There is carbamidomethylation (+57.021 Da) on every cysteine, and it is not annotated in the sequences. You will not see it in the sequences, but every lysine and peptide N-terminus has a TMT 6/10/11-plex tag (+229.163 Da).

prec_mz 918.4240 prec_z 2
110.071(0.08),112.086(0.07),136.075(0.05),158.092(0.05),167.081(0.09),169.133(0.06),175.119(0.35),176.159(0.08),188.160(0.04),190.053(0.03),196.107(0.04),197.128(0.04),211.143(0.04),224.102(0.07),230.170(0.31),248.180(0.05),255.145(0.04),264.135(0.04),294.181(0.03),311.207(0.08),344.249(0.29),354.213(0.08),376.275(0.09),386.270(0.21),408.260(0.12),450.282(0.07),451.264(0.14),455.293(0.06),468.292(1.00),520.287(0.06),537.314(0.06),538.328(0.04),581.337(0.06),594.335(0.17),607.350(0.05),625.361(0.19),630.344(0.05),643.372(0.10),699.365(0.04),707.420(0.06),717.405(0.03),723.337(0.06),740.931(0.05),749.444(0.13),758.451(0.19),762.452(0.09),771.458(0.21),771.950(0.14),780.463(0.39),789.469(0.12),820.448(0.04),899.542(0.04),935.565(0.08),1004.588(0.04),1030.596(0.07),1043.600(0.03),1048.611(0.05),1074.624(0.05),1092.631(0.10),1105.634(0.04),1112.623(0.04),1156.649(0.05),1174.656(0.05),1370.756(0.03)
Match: RS[+79.9663]T[+79.9663]SPIIGS[+79.9663]PPVR
Confidence: more likely than not, 70%
Close rivals: RS[+79.9663]TS[+79.9663]PIIGS[+79.9663]PPVR, less likely, 25%
From protein: Protein PAT1 homolog 1 (PATL1, Q86TB9) | Species: Homo sapiens | Precursor neutral mass: 1834.833 Da
Annotated peaks under the best match: 112.086 is immonium R-NH3, 158.092 is y1-NH3, 175.119 is y1, 230.170 is tag ion, 294.181 is internal PPV, 354.213 is y3-NH3, 386.270 is b1, 450.282 is y4-H2O, 451.264 is y4-NH3, 455.293 is b2-H3PO4, 468.292 is y4, 537.314 is y5-H3PO4, 594.335 is y6-H3PO4, 707.420 is y7-H3PO4, 723.337 is b4-H3PO4, 1004.588 is y10-H3PO4

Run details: The sample was taken from Homo sapiens. The sample: strain: KKU-100; material: biliary tract cancer cells; extract: IMAC phosphopeptide enrichment. Peptides were generated by digestion with trypsin. Data acquired on Q Exactive.